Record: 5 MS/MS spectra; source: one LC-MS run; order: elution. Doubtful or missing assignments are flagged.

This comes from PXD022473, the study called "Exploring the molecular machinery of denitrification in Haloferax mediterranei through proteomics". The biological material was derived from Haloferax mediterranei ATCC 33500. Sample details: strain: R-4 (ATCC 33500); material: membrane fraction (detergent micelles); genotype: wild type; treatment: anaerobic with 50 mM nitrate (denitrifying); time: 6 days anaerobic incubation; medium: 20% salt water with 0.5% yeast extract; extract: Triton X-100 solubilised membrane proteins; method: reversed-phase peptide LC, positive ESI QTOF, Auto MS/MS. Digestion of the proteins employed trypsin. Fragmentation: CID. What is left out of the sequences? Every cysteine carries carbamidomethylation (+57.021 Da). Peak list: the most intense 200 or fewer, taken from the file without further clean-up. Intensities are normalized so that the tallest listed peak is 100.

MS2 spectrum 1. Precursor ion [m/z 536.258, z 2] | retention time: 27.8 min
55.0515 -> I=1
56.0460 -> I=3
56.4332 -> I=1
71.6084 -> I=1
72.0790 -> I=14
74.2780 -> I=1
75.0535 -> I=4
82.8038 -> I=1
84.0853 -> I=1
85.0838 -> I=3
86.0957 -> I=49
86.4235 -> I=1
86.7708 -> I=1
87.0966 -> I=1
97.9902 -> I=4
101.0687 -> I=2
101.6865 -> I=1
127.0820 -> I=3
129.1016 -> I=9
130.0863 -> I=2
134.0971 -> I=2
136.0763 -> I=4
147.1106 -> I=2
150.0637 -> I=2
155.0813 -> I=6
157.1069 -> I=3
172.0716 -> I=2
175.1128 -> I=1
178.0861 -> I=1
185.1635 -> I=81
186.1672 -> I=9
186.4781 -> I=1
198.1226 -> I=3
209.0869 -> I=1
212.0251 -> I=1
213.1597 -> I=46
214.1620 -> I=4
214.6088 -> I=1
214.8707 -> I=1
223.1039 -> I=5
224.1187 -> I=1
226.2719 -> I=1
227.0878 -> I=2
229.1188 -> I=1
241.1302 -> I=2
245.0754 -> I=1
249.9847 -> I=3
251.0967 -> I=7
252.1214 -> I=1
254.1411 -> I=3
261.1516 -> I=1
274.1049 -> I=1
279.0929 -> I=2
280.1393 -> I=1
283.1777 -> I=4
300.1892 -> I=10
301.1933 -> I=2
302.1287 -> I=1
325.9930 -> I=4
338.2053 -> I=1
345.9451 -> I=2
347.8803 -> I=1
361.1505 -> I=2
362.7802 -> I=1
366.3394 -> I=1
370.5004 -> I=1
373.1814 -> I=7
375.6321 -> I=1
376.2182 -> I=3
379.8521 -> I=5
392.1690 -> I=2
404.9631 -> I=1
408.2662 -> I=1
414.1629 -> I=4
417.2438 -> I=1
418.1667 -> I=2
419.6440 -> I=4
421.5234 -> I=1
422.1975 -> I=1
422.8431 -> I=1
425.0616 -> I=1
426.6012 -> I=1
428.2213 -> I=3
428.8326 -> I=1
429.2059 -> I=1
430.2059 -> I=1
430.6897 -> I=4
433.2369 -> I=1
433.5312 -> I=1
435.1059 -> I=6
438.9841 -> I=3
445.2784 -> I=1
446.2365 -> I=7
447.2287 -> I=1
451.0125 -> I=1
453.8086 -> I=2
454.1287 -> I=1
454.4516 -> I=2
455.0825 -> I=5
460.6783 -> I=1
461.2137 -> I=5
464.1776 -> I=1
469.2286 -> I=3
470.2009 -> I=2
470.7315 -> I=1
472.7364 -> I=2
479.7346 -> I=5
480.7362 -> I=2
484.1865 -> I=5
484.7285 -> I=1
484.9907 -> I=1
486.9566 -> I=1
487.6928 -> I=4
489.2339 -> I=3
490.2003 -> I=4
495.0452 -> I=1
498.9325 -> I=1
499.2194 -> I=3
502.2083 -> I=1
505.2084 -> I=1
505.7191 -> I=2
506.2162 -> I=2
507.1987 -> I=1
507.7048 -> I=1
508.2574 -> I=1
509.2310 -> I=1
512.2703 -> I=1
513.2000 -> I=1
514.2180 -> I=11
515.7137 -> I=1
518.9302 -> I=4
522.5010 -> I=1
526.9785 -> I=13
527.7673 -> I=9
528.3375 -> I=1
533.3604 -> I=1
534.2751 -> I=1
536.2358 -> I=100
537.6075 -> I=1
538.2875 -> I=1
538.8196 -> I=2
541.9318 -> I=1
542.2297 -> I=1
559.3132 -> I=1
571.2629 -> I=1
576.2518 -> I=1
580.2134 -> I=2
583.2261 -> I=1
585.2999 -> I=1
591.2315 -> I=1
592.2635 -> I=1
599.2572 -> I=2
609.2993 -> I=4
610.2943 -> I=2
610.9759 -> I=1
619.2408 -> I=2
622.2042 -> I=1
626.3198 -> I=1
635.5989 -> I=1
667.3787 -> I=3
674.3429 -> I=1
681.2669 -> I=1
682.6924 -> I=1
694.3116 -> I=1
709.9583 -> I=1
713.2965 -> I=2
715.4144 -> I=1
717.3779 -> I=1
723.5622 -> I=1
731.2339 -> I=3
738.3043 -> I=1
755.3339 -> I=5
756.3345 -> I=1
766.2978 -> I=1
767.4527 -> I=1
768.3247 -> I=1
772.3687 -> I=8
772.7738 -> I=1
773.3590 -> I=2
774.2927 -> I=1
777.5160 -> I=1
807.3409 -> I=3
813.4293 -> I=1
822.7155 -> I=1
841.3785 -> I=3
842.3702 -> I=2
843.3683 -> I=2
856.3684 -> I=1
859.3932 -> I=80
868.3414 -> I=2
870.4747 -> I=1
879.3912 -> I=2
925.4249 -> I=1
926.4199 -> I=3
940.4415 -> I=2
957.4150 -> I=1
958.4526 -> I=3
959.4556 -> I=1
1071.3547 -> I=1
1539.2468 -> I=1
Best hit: unknown

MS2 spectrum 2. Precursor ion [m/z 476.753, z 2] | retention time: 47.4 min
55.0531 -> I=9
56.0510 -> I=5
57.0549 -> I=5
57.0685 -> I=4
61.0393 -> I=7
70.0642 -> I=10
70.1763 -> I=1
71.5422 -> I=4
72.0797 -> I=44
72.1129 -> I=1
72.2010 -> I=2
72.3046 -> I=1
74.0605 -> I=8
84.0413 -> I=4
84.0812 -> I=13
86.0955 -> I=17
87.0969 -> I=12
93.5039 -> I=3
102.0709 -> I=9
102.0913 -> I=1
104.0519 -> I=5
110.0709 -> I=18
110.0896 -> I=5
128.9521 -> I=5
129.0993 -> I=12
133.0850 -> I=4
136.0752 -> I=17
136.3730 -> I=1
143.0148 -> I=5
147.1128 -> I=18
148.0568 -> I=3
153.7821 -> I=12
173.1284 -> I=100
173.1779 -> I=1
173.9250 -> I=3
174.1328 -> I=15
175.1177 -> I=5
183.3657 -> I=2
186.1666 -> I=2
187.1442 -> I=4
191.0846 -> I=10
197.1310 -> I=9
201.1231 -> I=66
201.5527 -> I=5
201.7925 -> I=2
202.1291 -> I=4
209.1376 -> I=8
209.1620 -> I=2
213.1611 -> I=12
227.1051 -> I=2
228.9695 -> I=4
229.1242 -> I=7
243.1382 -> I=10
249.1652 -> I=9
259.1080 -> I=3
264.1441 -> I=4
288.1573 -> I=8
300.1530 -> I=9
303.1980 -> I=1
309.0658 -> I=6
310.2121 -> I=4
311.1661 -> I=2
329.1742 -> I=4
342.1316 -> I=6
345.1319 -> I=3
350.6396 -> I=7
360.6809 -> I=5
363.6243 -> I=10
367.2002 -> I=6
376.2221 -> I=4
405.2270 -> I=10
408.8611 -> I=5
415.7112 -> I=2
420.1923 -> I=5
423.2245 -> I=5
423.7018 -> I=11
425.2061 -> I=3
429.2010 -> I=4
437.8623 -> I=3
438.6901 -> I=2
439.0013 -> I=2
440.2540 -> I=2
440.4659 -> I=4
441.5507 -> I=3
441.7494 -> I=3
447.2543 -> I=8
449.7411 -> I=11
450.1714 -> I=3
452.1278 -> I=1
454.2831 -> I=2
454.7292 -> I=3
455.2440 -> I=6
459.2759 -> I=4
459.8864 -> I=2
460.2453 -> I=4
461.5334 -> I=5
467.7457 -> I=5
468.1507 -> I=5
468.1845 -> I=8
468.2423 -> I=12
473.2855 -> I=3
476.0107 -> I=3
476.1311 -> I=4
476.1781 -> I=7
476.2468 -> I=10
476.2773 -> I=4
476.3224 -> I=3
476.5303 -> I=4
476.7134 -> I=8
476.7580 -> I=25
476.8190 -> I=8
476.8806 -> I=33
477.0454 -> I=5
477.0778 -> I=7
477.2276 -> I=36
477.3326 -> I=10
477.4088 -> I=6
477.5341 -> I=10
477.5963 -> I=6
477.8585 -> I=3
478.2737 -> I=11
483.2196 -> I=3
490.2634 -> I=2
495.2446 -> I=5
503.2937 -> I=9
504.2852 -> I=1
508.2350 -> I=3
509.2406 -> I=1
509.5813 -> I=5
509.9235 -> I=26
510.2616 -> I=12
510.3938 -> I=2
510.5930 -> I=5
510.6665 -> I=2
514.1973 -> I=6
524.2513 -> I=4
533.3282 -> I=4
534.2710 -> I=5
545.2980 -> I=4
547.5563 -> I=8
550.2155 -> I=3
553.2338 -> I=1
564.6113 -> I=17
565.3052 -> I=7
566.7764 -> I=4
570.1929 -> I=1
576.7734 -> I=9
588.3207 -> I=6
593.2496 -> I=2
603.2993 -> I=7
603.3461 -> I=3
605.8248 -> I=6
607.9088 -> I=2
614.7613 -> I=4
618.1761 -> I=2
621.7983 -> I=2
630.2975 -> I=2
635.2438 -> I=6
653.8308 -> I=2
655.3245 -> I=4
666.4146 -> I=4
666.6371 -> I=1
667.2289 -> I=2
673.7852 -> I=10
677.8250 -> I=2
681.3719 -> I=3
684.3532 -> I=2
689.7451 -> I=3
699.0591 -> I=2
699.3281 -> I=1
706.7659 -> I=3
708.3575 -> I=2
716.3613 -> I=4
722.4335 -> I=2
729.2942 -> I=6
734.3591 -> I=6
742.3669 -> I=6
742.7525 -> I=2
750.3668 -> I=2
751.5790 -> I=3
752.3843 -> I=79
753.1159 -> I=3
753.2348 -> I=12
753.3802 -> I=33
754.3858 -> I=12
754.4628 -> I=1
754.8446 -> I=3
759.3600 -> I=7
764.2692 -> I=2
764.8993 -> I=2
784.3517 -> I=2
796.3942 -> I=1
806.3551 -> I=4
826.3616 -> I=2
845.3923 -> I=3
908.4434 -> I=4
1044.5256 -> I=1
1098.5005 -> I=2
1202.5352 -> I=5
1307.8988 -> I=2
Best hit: unidentified

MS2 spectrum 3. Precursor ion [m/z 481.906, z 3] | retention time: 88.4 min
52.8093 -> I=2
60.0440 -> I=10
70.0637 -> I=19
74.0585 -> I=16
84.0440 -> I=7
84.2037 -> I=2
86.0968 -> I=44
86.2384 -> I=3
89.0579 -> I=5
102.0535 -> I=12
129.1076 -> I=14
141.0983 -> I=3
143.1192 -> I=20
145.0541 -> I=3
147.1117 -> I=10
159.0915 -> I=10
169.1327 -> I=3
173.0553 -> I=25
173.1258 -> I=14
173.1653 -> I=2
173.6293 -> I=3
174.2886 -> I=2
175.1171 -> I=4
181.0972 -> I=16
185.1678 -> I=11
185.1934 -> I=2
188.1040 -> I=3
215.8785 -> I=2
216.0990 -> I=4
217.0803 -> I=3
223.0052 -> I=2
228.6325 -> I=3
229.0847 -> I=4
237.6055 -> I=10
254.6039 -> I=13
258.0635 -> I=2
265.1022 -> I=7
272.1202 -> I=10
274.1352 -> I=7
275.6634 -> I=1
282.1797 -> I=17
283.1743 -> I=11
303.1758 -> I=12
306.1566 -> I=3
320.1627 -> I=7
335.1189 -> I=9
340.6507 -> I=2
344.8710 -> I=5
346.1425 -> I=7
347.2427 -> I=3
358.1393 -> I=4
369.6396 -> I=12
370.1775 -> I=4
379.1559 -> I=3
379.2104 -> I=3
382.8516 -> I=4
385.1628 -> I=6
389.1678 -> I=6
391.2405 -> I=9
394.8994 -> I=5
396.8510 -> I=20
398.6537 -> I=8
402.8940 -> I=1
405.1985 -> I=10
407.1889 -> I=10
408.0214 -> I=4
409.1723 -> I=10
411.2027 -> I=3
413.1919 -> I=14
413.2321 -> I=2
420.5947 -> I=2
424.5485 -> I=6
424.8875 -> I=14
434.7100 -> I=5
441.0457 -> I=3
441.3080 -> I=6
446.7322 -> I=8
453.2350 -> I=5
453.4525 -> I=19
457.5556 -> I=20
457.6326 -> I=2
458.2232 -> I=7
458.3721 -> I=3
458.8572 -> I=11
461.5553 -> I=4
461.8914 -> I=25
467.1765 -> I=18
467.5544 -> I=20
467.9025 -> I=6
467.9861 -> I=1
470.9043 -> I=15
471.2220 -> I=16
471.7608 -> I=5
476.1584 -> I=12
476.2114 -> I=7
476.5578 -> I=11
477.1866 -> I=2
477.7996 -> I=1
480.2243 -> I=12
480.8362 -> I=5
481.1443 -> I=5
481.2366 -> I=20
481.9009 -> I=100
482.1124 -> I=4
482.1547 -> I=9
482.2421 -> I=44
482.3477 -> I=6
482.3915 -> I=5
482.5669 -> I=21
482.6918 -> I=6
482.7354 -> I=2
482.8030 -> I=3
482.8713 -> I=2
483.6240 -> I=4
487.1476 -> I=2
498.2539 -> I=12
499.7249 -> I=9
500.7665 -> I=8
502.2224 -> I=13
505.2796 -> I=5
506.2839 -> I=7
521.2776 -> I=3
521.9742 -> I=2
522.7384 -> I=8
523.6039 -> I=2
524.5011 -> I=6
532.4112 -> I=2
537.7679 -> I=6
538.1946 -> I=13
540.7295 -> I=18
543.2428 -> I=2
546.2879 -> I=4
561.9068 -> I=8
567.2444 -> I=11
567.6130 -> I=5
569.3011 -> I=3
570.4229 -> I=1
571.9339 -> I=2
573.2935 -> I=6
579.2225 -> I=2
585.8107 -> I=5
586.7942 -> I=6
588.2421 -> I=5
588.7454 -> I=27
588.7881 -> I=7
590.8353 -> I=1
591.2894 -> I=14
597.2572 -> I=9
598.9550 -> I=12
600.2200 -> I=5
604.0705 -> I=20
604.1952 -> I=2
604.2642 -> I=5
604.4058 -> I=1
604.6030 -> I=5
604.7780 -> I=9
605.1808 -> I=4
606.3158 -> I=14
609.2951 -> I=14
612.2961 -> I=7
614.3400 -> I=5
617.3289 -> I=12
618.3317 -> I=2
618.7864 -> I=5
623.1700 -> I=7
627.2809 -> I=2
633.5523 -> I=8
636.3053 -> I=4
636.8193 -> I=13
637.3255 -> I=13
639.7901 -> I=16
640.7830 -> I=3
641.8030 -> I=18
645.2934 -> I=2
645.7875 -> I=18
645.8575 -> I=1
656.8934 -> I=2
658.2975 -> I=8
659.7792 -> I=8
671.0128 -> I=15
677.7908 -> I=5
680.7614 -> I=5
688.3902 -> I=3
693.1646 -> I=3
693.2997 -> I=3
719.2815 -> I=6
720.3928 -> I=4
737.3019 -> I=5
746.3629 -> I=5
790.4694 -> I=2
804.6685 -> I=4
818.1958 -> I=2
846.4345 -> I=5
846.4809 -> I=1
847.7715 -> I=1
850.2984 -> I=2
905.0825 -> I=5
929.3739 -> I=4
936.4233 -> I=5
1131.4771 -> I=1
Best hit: no confident match

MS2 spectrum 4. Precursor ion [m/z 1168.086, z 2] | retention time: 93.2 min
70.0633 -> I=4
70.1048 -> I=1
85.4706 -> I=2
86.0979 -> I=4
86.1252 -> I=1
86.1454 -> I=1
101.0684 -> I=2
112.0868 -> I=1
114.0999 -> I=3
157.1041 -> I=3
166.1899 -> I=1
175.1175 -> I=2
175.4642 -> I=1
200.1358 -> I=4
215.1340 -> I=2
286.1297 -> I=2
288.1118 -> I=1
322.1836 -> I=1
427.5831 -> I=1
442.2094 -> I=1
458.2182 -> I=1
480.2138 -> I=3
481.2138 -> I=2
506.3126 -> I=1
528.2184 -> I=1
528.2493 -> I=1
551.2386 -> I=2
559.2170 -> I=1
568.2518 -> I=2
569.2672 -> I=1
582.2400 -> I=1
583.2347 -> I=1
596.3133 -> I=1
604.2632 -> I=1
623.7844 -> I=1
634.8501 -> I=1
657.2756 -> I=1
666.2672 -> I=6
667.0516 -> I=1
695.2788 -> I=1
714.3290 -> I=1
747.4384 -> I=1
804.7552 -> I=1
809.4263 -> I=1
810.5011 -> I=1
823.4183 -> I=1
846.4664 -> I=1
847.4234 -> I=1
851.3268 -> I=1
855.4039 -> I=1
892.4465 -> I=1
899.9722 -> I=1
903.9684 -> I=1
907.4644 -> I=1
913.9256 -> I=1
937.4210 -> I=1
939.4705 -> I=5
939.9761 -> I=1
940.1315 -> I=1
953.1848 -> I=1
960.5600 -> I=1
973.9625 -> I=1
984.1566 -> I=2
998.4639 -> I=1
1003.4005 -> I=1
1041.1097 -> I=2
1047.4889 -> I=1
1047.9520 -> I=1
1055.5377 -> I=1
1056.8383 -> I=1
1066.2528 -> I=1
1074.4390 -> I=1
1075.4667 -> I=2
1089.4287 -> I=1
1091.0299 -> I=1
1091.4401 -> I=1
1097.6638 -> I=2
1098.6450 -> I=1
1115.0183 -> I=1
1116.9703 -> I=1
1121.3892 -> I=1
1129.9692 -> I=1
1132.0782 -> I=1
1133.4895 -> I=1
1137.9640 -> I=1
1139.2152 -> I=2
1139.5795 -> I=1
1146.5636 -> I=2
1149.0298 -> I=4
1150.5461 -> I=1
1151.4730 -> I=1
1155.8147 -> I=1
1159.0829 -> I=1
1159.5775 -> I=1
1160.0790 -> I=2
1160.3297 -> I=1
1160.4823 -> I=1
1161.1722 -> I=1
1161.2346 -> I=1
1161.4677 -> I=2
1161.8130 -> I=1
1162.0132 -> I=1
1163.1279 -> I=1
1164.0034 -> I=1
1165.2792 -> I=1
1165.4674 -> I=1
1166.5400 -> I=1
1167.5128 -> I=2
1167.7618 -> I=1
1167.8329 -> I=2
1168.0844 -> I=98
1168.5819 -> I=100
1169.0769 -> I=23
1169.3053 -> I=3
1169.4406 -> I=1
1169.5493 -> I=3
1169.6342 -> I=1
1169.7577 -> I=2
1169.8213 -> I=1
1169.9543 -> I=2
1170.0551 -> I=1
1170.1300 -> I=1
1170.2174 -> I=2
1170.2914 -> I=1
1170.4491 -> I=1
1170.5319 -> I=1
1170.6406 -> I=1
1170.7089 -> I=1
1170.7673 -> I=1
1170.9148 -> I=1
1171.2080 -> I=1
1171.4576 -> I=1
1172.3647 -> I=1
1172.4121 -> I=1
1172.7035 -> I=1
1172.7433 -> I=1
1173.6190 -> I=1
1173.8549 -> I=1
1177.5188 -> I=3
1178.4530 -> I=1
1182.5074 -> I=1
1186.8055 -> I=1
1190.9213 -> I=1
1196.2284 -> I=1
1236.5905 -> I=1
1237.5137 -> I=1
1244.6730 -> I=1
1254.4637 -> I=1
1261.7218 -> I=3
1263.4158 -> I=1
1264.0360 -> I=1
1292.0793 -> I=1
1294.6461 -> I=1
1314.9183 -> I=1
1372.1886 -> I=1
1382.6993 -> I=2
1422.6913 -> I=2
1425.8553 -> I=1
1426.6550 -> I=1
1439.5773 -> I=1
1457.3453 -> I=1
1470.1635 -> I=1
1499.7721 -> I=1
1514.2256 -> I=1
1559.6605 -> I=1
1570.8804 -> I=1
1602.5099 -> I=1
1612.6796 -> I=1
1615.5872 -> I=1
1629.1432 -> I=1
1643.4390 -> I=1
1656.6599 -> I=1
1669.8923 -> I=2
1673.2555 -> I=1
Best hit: unassigned

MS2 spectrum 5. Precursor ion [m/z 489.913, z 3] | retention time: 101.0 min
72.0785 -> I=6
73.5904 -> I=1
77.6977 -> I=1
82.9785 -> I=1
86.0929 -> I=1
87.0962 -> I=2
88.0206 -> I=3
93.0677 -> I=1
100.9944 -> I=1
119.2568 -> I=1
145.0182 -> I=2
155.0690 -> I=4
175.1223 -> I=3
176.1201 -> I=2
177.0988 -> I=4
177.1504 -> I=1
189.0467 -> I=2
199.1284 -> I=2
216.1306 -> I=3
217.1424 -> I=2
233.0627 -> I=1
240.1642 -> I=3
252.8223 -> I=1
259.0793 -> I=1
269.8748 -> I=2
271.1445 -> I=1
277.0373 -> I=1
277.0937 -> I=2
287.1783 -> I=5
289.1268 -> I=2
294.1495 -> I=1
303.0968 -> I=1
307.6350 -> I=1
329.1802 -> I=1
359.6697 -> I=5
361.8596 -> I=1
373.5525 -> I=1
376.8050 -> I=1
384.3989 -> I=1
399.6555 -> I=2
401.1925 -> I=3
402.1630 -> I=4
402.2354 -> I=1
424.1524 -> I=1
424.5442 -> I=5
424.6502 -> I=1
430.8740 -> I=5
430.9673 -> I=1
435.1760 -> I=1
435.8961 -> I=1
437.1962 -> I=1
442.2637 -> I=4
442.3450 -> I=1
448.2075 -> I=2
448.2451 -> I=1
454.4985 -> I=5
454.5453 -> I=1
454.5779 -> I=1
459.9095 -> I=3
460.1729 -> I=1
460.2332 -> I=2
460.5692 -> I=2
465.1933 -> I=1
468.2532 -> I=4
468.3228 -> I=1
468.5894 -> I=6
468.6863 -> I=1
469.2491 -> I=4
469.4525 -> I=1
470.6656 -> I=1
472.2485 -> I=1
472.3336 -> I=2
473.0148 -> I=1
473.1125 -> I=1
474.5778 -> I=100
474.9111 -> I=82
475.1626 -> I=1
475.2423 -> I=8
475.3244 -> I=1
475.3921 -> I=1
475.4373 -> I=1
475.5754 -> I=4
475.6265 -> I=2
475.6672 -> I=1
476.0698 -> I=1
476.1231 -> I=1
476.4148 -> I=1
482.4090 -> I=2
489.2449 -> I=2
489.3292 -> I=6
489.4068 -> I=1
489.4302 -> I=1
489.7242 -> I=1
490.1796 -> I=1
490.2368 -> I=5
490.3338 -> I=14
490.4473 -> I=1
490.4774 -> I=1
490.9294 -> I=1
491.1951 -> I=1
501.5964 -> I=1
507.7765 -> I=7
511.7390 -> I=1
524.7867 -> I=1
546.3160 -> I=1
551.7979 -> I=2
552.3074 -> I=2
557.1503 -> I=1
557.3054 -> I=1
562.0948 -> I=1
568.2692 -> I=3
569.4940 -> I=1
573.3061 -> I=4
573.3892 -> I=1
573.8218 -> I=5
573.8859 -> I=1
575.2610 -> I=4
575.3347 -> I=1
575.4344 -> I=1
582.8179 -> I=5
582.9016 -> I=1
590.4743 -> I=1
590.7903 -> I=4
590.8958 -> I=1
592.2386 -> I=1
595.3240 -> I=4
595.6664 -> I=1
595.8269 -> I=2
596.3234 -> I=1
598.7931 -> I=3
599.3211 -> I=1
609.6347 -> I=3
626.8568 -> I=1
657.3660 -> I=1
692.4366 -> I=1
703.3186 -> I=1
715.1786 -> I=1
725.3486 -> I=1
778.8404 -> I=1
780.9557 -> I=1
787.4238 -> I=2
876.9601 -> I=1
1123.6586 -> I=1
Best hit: not identified